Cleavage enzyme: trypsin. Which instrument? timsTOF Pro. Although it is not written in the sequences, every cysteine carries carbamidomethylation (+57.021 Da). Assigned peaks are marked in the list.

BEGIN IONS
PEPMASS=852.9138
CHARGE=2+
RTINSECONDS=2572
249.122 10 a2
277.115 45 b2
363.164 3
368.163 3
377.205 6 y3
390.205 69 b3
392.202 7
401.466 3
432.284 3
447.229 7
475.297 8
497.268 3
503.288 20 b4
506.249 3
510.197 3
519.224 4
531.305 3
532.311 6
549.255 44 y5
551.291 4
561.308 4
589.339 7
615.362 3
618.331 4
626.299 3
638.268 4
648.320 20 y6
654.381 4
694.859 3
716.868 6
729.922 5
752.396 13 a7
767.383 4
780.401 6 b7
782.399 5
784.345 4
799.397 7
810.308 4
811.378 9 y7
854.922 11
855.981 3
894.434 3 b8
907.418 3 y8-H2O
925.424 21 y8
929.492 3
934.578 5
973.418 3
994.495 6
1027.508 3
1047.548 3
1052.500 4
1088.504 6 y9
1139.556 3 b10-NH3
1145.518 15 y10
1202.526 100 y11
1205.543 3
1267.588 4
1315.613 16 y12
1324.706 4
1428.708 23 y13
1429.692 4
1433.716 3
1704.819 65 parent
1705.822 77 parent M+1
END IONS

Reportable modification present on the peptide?
Nope.

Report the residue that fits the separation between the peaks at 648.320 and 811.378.
The separation is 163.058, consistent with tyrosine (Y) at residue mass 163.063.

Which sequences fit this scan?
FELLGGYNYVGDTEK (very high)

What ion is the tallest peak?
m/z 1202.526 is identified as y11, representing the last 11 residues (GGYNYVGDTEK), charge 1+.

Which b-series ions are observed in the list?
b2, b3, b4, b7 and b8.

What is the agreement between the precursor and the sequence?
The calculated m/z is 852.9094, so the error is +5.1 ppm.

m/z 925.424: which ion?
m/z 925.424 is due to y8, that is, the last 8 residues (NYVGDTEK), charge 1+.